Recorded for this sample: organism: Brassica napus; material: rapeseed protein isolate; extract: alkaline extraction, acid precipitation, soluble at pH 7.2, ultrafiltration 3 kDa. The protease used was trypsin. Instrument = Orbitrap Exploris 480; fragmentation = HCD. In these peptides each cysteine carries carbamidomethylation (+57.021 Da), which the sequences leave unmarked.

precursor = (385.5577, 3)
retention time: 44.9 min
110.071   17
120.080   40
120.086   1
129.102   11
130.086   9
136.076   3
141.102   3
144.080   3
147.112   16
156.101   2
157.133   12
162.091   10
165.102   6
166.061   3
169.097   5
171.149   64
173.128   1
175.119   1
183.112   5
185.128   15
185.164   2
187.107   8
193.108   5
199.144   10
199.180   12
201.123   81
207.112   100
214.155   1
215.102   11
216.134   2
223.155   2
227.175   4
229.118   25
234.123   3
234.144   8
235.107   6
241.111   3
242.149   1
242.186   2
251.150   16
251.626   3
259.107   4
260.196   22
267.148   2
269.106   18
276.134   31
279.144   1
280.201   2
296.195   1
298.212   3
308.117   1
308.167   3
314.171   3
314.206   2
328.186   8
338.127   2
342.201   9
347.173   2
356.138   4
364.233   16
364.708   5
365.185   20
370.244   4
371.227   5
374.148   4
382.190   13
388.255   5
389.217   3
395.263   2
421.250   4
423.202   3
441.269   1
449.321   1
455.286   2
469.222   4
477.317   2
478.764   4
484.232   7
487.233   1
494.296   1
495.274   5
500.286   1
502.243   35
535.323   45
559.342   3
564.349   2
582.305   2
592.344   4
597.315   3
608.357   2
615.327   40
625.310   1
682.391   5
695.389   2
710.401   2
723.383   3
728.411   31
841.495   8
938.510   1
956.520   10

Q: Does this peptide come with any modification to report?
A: No modifications to list.

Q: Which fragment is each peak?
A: 147.11 (y1) | 234.14 (y2) | 365.19 (y3) | 502.24 (y4) | 251.63 (y4^2) | 615.33 (y5) | 308.17 (y5^2) | 728.41 (y6) | 364.71 (y6^2) | 841.50 (y7) | 421.25 (y7^2) | 956.52 (y8) | 478.76 (y8^2) | 199.14 (b2) | 314.17 (b3) | 129.10 (y1-18) | 130.09 (y1-17) | 216.13 (y2-18) | 347.17 (y3-18) | 484.23 (y4-18) | 597.32 (y5-18) | 710.40 (y6-18) | 938.51 (y8-18) | 171.15 (a2) | 328.19 (internal VDL) | 338.13 (internal HMS-18) | 342.20 (internal DLI) | 356.14 (internal HMS) | 364.23 (internal IIH) | 382.19 (internal IHM) | 441.27 (internal VDLI) | 455.29 (internal DLII) | 469.22 (internal IHMS) | 477.32 (internal LIIH) | 495.27 (internal IIHM) | 110.07 (imm. H)

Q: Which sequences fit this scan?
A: VVDLIIHMSK
Conf.: very high, 99%

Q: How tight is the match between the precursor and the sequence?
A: Calc. m/z 385.5582, error -1.4 ppm.

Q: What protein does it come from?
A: glyceraldehyde-3-phosphate dehydrogenase (phosphorylating) (DARMORV10_A08P32290.1, A0A817AKH6, Brassica napus), residues 646 to 655 (other genes whose proteins hold it: 16).

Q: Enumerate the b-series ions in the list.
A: b2 and b3.

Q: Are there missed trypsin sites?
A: Missed sites: 0.